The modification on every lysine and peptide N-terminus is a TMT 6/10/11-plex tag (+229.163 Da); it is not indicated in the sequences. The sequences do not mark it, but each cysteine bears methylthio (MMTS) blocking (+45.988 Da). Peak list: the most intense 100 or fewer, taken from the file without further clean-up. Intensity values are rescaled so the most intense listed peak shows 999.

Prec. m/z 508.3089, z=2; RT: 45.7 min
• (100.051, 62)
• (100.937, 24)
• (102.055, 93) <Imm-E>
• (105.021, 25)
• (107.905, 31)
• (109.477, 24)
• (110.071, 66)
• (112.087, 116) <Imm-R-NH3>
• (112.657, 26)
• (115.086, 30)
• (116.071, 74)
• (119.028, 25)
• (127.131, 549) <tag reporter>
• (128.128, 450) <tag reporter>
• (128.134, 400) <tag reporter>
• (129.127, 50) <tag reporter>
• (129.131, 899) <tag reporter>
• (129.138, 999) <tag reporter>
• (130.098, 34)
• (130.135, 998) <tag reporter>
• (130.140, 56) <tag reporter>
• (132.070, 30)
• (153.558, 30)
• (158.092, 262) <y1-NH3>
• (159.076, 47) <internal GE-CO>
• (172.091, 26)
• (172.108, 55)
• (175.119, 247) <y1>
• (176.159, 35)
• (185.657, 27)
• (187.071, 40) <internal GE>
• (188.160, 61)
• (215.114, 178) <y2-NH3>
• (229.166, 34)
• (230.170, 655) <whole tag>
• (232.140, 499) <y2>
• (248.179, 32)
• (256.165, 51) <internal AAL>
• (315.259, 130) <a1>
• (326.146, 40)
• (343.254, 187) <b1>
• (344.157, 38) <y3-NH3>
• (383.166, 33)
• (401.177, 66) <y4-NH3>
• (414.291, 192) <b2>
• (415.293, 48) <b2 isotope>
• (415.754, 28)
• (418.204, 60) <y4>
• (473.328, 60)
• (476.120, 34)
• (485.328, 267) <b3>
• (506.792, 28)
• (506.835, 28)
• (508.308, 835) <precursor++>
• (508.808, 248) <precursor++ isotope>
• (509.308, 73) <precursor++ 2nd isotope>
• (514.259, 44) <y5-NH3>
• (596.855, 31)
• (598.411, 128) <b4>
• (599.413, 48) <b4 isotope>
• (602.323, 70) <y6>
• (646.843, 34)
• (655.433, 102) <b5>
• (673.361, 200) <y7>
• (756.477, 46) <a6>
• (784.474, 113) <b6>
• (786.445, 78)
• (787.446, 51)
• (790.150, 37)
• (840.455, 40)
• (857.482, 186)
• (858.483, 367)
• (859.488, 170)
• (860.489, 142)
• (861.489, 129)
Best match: LAALGEGR
Certainty: 0.99
Next best: n/a
Mods: only the fixed ones; Precursor mass error: +0.8 ppm; Cleavages seen: 7 of 7; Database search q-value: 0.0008; From protein: Cardiomyopathy associated 5 (CMYA5, A0A5F9D171); Measured neutral mass: 1014.603 Da; Order taken from the database: none

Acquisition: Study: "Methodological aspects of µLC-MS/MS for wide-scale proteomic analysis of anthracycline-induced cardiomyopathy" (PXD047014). The sample is from Oryctolagus cuniculus. Experimental condition: strain: New Zealand White; material: left ventricular myocardium; tmt channels: daunorubicin-treated and saline control, 3 animals each. For digestion, trypsin was used. The measurements used Q Exactive as the mass spectrometer and HCD for fragmentation.